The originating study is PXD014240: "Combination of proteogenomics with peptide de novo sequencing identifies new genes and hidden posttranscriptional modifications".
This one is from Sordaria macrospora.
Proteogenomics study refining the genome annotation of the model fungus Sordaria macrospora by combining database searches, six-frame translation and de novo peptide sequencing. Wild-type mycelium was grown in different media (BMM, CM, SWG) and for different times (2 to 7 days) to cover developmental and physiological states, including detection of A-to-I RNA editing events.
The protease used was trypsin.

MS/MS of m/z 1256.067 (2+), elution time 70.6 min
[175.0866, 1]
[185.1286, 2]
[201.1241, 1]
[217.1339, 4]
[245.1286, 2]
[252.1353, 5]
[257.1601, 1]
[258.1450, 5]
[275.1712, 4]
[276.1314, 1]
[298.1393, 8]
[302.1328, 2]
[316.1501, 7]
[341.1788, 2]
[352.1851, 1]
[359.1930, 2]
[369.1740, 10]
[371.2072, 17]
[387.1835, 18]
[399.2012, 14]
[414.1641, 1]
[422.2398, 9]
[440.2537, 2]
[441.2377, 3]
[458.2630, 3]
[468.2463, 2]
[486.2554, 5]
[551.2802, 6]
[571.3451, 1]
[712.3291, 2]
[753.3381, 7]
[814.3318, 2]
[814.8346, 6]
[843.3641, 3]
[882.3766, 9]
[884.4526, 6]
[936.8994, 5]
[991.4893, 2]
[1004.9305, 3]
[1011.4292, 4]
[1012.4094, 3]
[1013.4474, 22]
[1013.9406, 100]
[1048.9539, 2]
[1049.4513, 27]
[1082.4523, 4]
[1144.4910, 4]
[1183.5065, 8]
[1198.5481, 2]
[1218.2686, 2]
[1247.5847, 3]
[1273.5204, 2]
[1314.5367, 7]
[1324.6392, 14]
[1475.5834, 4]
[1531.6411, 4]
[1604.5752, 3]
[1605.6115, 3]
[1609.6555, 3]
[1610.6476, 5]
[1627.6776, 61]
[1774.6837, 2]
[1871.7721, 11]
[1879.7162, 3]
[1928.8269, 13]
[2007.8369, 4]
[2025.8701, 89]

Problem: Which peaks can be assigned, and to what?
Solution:
  185.1286 int IA
  201.1241 int SI
  217.1339 int PF-CO
  245.1286 int PF
  252.1353 int PGP
  257.1601 y2-H2O
  258.1450 y2-NH3
  275.1712 y2
  276.1314 int FQ
  298.1393 int N(deam)SI-H2O
  302.1328 b3
  316.1501 int N(deam)SI
  387.1835 int N(deam)SIA
  399.2012 int PGPF
  422.2398 y3
  468.2463 b5-H2O
  486.2554 b5
  551.2802 y4
  753.3381 y6
  814.3318 y14^2
  882.3766 y7
  884.4526 b9
  1004.9305 y18-NH3^2
  1011.4292 y8
  1013.4474 y18^2
  1048.9539 y19^2
  1082.4523 y9
  1183.5065 y10
  1314.5367 y11
  1609.6555 y14-H2O
  1610.6476 y14-NH3
  1627.6776 y14
  1871.7721 y16
  1928.8269 y17
  2007.8369 y18-H2O
  2025.8701 y18

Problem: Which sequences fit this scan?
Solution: {"VN(deam)SIAPGPFPSEMTAEESDEFQK": "fairly high"}